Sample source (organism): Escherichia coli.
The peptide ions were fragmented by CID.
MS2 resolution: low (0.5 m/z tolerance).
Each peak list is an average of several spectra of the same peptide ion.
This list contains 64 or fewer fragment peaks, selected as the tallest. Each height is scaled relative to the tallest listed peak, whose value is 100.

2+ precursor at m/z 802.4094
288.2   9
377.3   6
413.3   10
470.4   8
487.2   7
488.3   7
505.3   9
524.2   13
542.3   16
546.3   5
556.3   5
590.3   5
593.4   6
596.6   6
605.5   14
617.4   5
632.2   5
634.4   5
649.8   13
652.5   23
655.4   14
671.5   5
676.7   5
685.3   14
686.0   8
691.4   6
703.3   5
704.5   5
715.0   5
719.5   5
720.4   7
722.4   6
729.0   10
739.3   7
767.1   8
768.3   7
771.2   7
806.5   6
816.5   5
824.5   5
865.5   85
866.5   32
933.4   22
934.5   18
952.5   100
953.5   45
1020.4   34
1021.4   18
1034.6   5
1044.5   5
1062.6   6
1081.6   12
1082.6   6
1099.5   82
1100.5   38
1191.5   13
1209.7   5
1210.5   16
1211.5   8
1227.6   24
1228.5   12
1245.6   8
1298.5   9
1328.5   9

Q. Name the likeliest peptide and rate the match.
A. FSAAQFSPLLEHEK
Assignment confidence: very strong

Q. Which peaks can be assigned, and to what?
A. 952.5 -> y8, 865.5 -> y7, 1099.5 -> y9, 953.5 -> y8 isotope, 1100.5 -> y9 isotope, 866.5 -> y7 isotope, 1227.6 -> y10, 652.5 -> b6, 1210.5 -> y10-17, 542.3 -> y4, 685.3 -> y12^2, 655.4 -> y5, 605.5 -> y10-18^2, 649.8 -> y11^2, 1191.5 -> b11, 524.2 -> y4-18, 1228.5 -> y10 isotope, 1081.6 -> y9-18, 413.3 -> y3, 729.0 -> y13^2, 1328.5 -> b12, 1298.5 -> y11, 505.3 -> b5, 288.2 -> b3-18, 1211.5 -> y10-17 isotope, 487.2 -> b5-18, 739.3 -> b7, 722.4 -> b7-17, 377.3 -> b4, 1062.6 -> b10, 1209.7 -> y10-18, 1034.6 -> a10, 634.4 -> b6-18, 1044.5 -> b10-18